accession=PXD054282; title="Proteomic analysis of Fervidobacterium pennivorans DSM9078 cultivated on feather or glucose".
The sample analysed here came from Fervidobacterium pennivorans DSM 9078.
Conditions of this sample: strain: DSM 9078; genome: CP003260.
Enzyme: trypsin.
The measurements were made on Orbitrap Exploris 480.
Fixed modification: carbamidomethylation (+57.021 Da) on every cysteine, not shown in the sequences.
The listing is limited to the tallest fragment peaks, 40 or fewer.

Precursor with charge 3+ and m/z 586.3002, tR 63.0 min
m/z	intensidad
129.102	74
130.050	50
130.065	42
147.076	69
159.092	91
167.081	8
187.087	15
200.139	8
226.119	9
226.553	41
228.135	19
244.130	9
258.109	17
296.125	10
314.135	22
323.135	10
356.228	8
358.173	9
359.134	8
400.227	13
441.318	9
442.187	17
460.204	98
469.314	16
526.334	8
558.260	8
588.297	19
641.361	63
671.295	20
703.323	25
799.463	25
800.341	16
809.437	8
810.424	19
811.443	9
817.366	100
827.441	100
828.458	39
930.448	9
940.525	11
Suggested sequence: KINIGDWINDKPSEQ
Chance of being right: 99%
Modifications: none | Elemental formula: C77H121N21O26 | Theoretical neutral mass: 1755.8792 Da | Share of listed intensity explained: 70% | Cleavages seen: 10 of 14 | From protein: ABC-type dipeptide transport system, periplasmic component (Ferpe_0409, H9UAK6) | Taxon: Fervidobacterium pennivorans | Observed mass: 1755.879 Da | Peptide ends: one end was not made by the enzyme
Fragment annotation: {"130.05": "y(1)-NH3", "147.08": "y(1)", "159.09": "W immonium", "200.14": "internal IN-CO", "228.14": "internal IN", "244.13": "internal DK", "258.11": "y(2)-H2O", "296.13": "internal PSE-H2O", "314.14": "internal PSE", "356.23": "b(3)", "358.17": "internal NDK", "359.13": "internal GDW", "441.32": "a(4)", "460.20": "y(4)", "469.31": "b(4)", "526.33": "b(5)", "588.30": "y(5)", "641.36": "b(6)", "703.32": "y(6)", "800.34": "y(7)-NH3", "809.44": "b(7)-H2O", "817.37": "y(7)", "827.44": "b(7)", "930.45": "y(8)", "940.53": "b(8)"}